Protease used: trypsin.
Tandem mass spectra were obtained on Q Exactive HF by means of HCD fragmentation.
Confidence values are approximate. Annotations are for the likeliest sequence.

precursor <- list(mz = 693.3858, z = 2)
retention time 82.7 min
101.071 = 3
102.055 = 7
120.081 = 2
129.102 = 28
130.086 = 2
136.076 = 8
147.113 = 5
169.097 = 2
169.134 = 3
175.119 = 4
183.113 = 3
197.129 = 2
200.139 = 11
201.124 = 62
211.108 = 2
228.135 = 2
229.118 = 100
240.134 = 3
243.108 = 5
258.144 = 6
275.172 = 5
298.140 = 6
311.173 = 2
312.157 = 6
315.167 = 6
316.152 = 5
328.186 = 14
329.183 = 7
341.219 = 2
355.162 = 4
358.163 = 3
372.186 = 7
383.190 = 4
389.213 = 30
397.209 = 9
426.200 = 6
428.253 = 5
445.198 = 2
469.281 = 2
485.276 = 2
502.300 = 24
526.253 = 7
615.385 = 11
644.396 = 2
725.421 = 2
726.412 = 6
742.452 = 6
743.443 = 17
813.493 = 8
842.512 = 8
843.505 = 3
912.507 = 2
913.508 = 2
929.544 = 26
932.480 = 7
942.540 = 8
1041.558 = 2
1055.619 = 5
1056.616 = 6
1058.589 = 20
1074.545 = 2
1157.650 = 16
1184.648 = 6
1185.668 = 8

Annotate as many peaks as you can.
147.113  y1 +K
275.172  y2 +Q
389.213  y3 +N
502.300  y4 +L
615.385  y5 +I
743.443  y6 +Q
842.512  y7 +V
929.544  y8 +S
1058.589  y9 +E
1157.650  y10 +V
229.118  b2 +VE
328.186  b3 +V
129.102  y1-H2O
130.086  y1-NH3
258.144  y2-NH3
372.186  y3-NH3
485.276  y4-NH3
726.412  y6-NH3
912.507  y8-NH3
1041.558  y9-NH3
211.108  b2-H2O
526.253  b5-H2O
201.124  a2
200.139  internal VQ-CO
228.135  internal VQ
243.108  internal NQ
298.140  internal VES-H2O
315.167  internal SVQ
316.152  internal VES
341.219  internal VQI
358.163  internal EVE
428.253  internal SVQI
469.281  internal QILN
101.071  imm(Q)
102.055  imm(E)
913.508  y8-NH3+i

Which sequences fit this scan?
VEVESVQILNQK (prob. 0.99)

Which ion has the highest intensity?
The peak at m/z 229.118 belongs to b2, i.e. the first 2 residues (VE), charge 1+.

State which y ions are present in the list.
y1, y2, y3, y4, y5, y6, y7, y8, y9 and y10.

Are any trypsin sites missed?
It has none.